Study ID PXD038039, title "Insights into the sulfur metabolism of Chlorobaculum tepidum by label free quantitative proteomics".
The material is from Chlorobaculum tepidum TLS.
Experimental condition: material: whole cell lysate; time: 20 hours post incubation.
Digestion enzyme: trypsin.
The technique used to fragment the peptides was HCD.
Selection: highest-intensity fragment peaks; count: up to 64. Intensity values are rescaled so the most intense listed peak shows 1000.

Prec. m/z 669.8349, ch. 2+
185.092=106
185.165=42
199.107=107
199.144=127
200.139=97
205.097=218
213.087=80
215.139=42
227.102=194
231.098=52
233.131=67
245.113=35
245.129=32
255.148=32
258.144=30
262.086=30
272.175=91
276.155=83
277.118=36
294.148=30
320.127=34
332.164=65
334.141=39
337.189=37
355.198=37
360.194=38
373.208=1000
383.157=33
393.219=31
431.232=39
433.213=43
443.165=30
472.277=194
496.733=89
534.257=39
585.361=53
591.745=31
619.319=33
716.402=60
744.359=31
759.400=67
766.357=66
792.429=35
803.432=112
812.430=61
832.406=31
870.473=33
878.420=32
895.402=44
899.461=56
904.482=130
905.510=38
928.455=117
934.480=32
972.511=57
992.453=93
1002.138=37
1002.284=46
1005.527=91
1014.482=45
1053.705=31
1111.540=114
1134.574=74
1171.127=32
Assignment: GFETTSMIVPEK - confident
Mods: none
Molecular formula: C59H95N13O20S
Calculated monoisotopic mass: 1337.6537 Da
Share of listed intensity explained: 56%
Backbone bonds with an ion: 9 of 11
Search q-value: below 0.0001
Taxon: Chlorobaculum tepidum
Observed mass: 1337.655 Da
Peak labels: 199.107 (int(PE-28)) | 205.097 (b2) | 213.087 (int(ET-18)) | 227.102 (int(PE)) | 231.098 (int(ET)) | 258.144 (y2-18) | 276.155 (y2) | 277.118 (int(FE)) | 320.127 (int(TSM)) | 332.164 (int(SMI)) | 334.141 (b3) | 355.198 (y3-18) | 373.208 (y3) | 393.219 (y7-18(2+)) | 431.232 (int(SMIV)) | 433.213 (int(TSMI)) | 472.277 (y4) | 585.361 (y5) | 716.402 (y6) | 803.432 (y7) | 904.482 (y8) | 1005.527 (y9) | 1134.574 (y10)